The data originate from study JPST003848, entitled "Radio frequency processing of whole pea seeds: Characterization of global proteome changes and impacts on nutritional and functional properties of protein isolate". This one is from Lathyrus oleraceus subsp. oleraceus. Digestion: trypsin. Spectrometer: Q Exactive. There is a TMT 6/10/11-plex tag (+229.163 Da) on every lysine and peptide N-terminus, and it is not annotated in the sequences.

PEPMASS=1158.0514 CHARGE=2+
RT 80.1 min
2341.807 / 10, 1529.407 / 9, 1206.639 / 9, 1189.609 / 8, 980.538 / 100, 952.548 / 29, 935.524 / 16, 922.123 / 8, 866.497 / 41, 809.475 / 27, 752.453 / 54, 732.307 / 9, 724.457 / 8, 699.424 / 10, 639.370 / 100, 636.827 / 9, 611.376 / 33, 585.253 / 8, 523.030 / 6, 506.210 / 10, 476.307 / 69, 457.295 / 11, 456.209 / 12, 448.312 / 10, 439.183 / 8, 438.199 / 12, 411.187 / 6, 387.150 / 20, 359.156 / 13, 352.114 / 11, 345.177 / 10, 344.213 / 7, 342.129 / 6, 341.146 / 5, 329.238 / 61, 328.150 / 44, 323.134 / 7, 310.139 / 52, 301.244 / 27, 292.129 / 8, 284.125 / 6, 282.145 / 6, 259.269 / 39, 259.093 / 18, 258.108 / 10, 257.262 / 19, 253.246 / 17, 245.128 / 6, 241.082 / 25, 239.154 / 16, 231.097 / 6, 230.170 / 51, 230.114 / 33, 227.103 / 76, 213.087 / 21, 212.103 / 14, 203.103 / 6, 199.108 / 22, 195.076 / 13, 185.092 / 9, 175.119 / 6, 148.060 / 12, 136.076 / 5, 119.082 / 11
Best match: VFYLGGNPETEFPETQEE
Confidence: very strong
Competing matches: -
Mods: only the fixed ones | Formula: C102[13C]4H152N21[15N]O36 | Explained intensity: 77% | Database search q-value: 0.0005 | Order not shown by the fragments: P8-E9, T10-F12, P13-E14, T15-E17
Peak assignments: {"y1 +E": 148.060, "y4 +TQE": 506.210, "y6 +PE": 732.307, "b1 +V": 329.238, "b2 +F": 476.307, "b3 +Y": 639.370, "b4 +L": 752.453, "b5 +G": 809.475, "b6 +G": 866.497, "b7 +N": 980.538, "b9 +PE": 1206.639, "y2-H2O": 259.093, "y3-H2O": 387.150, "b9-NH3": 1189.609, "a1": 301.244, "a2": 448.312, "a3": 611.376, "a4": 724.457, "a7": 952.548, "PE-CO internal": 199.108, "ET-CO internal": 203.103, "NP internal": 212.103, "ET-H2O internal": 213.087, "PE internal": 227.103, "TQ internal": 230.114, "ET internal": 231.097, "FP internal": 245.128, "QE internal": 258.108, "PET-H2O internal": 310.139, "NPE-H2O internal": 323.134, "PET internal": 328.150, "NPE internal": 341.146, "ETQ internal": 359.156, "PETQ internal": 456.209, "PETQE internal": 585.253, "immonium Y": 136.076, "intact tag": 230.170}